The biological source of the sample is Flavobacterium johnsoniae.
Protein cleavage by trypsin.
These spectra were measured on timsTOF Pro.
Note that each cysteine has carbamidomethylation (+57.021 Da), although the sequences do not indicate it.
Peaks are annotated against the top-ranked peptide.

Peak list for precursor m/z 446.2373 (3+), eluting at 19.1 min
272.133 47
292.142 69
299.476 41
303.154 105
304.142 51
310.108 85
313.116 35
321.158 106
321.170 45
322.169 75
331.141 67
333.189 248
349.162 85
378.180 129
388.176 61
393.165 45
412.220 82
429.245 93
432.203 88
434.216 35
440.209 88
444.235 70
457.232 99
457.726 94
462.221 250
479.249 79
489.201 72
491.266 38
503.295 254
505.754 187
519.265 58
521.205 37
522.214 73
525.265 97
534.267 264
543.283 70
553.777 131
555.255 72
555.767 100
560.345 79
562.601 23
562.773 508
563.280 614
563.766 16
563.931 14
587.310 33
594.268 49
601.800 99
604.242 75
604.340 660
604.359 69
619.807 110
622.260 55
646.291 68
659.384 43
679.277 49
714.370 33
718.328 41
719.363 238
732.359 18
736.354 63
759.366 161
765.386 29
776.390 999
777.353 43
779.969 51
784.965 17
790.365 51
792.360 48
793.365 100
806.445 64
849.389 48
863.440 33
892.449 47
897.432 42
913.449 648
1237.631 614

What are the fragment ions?
ion	m/z
y8	776.390
y6	604.340
y9	913.449
y13	1237.631
y12(2+)	562.773
y11(2+)	534.267
y5	503.295
y3	333.189
y7	719.363
y10(2+)	505.754
y8-NH3	759.366
y12-H2O(2+)	553.777
y9(2+)	457.232
y11-H2O(2+)	525.265
y4-NH3	429.245
internal-GGPH	349.162
internal-GPH	292.142
y6-NH3	587.310

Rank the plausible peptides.
VIGGPHGDTGLTGR, probability 99%